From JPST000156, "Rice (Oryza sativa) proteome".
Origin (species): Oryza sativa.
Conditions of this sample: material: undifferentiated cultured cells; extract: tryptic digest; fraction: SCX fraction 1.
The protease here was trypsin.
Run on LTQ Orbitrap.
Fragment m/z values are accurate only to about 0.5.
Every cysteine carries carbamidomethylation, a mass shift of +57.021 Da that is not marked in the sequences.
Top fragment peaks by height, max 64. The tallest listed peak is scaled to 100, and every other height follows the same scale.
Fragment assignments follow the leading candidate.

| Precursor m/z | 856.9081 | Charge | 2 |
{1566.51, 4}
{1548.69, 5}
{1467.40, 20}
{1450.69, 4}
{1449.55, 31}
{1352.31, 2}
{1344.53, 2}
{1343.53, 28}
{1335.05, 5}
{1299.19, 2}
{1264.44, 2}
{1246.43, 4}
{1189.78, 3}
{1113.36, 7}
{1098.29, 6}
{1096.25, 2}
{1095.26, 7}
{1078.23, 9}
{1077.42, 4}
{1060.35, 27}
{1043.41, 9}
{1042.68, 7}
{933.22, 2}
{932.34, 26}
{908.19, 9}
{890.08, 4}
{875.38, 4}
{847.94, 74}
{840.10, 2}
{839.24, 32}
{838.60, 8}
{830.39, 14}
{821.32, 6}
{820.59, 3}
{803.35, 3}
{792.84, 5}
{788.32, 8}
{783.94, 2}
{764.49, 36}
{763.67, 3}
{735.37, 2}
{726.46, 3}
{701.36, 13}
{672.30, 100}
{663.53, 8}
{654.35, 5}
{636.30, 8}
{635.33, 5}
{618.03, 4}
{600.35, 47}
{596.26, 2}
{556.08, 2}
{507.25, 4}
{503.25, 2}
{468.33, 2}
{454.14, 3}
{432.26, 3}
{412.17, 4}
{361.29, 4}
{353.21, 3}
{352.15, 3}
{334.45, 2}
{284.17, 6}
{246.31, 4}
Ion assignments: 361.29: y3 +DVK, 432.26: y4 +A, 503.25: y5 +A, 600.35: y6 +P, 701.36: y7 +T, 788.32: y8 +S, 875.38: y9 +S, 932.34: y10 +G, 1060.35: y11 +Q, 1246.43: y13 +GE, 1343.53: y14 +P, 672.30: y14(2+), 764.49: y16(2+) +PS, 792.84: y17(2+) +G, 1113.36: b12, 1352.31: b15 +PAA, 1467.40: b16 +D, 1043.41: y11-17, 663.53: y14-18(2+), 352.15: b4-18, 507.25: b6-17, 635.33: b7-18, 636.30: b7-17, 821.32: b9-17, 908.19: b10-17, 1095.26: b12-18, 1264.44: b14-17, 1449.55: b16-18, 1548.69: b17-18, 847.94: parent-18(2+), 933.22: y10 13C, 1344.53: y14 13C, 1450.69: b16-18 13C
Peptide: QGPSPGEQGSSTPAADVK, probability 99%
Formula: C70H113N21O29 | Theoretical neutral mass: 1711.8013 Da | Precursor mass error: +0.2 ppm | Bonds covered: 14 of 17